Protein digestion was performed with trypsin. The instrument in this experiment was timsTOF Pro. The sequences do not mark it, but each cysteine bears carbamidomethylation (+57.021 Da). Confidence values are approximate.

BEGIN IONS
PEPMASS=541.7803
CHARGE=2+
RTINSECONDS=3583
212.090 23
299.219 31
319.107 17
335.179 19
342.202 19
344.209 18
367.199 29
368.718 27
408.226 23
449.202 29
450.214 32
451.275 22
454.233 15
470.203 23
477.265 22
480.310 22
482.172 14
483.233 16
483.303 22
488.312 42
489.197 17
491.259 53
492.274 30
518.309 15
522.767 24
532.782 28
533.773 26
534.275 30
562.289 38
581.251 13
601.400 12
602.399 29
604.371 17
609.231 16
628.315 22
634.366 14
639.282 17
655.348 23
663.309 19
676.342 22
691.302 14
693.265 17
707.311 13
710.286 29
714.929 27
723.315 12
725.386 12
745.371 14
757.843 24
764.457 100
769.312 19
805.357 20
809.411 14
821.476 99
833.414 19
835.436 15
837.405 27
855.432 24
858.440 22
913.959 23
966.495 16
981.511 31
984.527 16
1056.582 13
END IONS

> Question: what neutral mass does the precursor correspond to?
Subtract 1.00728 from the m/z and multiply the result by 2: 1081.546 Da.

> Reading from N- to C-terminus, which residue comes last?
K = lysine.

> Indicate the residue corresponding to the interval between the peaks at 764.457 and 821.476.
Here the gap is 57.019, a match for glycine (G) with its residue mass of 57.021.

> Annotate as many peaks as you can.
488.312 -> y4 | 601.400 -> y5 +I | 764.457 -> y6 +Y | 821.476 -> y7 +G | 981.511 -> y8 +C | 491.259 -> y8²⁺ | 319.107 -> b3 +TCG | 482.172 -> b4 +Y | 710.286 -> b6 +ID | 805.357 -> b7-H2O | 532.782 -> precursor-H2O²⁺ | 342.202 -> int IDI | 449.202 -> int GYID

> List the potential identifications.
{"TCGYIDILK": "99%"}

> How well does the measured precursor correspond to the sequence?
The calculated m/z is 541.7812, so the error is -1.6 ppm.

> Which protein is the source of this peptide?
Alpha-glycosyltransferase-like protein Glycosyltransferase family 4 (Fjoh_0338, A5FN53), residues 117 to 125.

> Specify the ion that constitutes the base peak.
It is y6 at m/z 764.457: the last 6 residues (YIDILK), charge 1+.